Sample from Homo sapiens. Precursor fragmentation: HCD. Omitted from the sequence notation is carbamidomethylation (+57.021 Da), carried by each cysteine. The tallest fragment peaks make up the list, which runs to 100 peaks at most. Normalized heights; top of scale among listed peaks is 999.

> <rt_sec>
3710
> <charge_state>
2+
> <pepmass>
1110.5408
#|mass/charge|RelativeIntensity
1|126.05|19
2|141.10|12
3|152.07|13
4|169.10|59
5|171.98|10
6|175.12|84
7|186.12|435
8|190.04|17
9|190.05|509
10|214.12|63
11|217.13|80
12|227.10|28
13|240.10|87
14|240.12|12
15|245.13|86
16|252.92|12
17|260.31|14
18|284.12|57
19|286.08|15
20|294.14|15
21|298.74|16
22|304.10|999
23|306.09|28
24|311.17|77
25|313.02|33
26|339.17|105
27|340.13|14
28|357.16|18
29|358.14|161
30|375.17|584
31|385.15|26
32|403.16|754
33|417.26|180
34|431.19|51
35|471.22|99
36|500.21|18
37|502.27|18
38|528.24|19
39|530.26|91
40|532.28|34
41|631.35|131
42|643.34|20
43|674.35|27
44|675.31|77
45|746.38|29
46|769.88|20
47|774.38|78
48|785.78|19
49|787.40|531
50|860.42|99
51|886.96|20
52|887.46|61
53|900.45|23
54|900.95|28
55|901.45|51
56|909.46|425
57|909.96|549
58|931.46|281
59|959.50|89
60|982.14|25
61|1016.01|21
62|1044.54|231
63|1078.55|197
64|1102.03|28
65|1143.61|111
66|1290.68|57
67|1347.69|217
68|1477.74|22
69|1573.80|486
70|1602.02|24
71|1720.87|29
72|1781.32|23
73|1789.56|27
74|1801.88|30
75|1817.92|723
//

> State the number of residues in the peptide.
19 amino acid residues.

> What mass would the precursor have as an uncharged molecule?
2219.067 Da. Working: subtract the proton mass 1.00728 from the m/z, then multiply by 2.

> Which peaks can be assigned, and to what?
y1 at 175.12 | int. NV-CO at 186.12 | b1 at 190.05 | int. NV at 214.12 | int. PF-CO at 217.13 | int. PE at 227.10 | b2-CH4SO at 240.10 | int. PF at 245.13 | int. PEG at 284.12 | b2-H2O at 286.08 | b2 at 304.10 | int. NVP at 311.17 | b3-CH4SO at 339.17 | a3 at 375.17 | b3-H2O at 385.15 | b3 at 403.16 | y3 at 417.26 | int. FPEG at 431.19 | int. PFPE at 471.22 | b4 at 500.21 | int. PEGFV at 530.26 | y4 at 532.28 | y5 at 631.35 | int. PEGFVI at 643.34 | y12^2 at 674.35 | int. PFPEGF at 675.31 | y6 at 746.38 | y14^2 at 787.40 | y7 at 860.42 | y16-H2O^2 at 900.45 | y16-NH3^2 at 900.95 | y16-NH3^2 iso1 at 901.45 | y16^2 at 909.46 | y16^2 iso1 at 909.96 | y8 at 931.46 | y18^2 at 1016.01 | y9 at 1044.54 | precursor-CH4SO^2 at 1078.55 | precursor-NH3^2 at 1102.03 | y10 at 1143.61 | y11 at 1290.68 | y12 at 1347.69 | y14 at 1573.80 | y15 at 1720.87 | y16 at 1817.92

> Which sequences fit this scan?
1. [+42.0106]-M[+15.9949]NVPFPEGFVIANDVDNKR - 99%

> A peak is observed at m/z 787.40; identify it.
The peak at m/z 787.40 is y14^2: the last 14 residues (PEGFVIANDVDNKR), charge 2+.

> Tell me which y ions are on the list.
y1, y3, y4, y5, y6, y7, y8, y9, y10, y11, y12, y14, y15, y16 and y18.

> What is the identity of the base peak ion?
The ion observed at m/z 304.10 is b2. It represents the first 2 residues (MN), charge 1+.

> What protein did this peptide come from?
RNA cytosine C(5)-methyltransferase NSUN2 (NSUN2, Q08J23), residues 202 to 220.